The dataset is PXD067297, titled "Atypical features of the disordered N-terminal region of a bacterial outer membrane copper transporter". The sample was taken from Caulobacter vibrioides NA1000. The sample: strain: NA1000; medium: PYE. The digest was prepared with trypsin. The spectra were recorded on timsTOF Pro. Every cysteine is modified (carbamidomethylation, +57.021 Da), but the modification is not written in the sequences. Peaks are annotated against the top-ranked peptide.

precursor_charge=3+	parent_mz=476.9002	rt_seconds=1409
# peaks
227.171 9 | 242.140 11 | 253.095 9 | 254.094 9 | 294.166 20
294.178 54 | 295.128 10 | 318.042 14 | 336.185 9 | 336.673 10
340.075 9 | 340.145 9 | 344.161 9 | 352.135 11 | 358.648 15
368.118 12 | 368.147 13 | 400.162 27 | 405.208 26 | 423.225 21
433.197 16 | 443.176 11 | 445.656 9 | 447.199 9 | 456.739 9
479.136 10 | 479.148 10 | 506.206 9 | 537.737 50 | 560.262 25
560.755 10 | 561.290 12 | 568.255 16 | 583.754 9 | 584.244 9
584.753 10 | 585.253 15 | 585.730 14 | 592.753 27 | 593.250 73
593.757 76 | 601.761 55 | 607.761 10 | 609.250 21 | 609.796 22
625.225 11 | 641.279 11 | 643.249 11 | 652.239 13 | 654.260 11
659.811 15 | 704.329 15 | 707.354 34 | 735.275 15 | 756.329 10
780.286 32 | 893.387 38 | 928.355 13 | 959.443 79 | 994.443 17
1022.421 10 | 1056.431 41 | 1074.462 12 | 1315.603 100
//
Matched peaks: y2 +FK = 294.178; y3 +E = 423.225; y5 +FH = 707.354; y7 +HD = 959.443; y8 +D = 1074.462; y8 2+ = 537.737; y9 2+ +Q = 601.761; y10 +L = 1315.603; b2 +IL = 227.171; b9 2+ = 568.255; y3-H2O = 405.208; y9-H2O 2+ = 592.753; y9-NH3 2+ = 593.250; b6-H2O = 704.329; int. DH = 253.095; int. DHD = 368.118; int. HDF = 400.162; y9-NH3 2+ M+1 = 593.757
Sequence: ILQDHDFHEFK
Confidence: secure
Modifications: none; Formula: C66H93N17O19; Mass error: -3.2 ppm; From protein: 4-hydroxy-3-methylbut-2-en-1-yl diphosphate synthase (flavodoxin) (ispG, Q9A9W0); Protein positions: 174-184; Protein's organism: Caulobacter vibrioides; Measured neutral mass: 1427.679 Da; Residues the ladder does not order: H5-D6, F7-H8, F10-K11